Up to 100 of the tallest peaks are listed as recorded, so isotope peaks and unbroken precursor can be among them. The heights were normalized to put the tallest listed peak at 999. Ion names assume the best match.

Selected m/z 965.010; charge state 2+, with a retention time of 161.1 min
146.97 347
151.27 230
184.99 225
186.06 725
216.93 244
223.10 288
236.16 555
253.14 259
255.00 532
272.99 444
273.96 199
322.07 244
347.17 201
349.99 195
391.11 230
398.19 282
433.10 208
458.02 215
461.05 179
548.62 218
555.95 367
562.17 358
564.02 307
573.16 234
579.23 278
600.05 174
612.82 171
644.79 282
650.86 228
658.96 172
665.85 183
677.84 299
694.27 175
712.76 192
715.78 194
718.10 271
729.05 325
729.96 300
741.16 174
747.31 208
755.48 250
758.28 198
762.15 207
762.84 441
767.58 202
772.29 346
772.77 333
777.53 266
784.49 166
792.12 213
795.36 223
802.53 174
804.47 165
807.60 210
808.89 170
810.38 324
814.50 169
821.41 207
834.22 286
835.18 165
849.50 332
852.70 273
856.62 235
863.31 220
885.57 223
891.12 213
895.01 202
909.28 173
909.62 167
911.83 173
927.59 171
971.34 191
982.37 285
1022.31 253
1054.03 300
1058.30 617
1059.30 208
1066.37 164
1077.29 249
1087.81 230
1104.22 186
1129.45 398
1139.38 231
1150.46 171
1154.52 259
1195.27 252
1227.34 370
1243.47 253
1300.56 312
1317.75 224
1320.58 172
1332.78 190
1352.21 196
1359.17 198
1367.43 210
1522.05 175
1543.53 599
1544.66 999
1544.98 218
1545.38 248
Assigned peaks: {"186.06": "b2", "1058.30": "y9", "1543.53": "y14", "255.00": "b3-H2O", "272.99": "b3", "1129.45": "y10", "562.17": "y5", "146.97": "y1", "772.77": "y14 2+", "1059.30": "y9 isotope", "347.17": "y3", "971.34": "y8", "461.05": "y4"}
First choice: ANSLPFGLASYVFTNSLK
P(correct): 99%
Formula: C90H137N21O26
Calculated mass: 1928.0044 Da
Bond coverage: 10 of 17
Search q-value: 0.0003
Protein match: NAD-dependent succinate-semialdehyde dehydrogenase (gabD4, Q0JZI5)
Position in protein: 401-418
Protein's organism: Cupriavidus necator
Observed mass: 1928.005 Da
Stretches of unproven order: A1-N2, P5-L8, Y11-F13, S16-L17

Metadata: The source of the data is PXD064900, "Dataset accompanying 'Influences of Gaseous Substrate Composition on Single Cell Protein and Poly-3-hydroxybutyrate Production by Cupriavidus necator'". The sample was prepared from Cupriavidus necator H16. Experimental condition: strain: H16 (ATCC 17699); material: cell pellet; medium: defined minimal medium DSM 55 modified. Protein digestion was performed with trypsin. Mass spectrometer used: Orbitrap Fusion Lumos. Fragment m/z values are accurate only to about 0.5.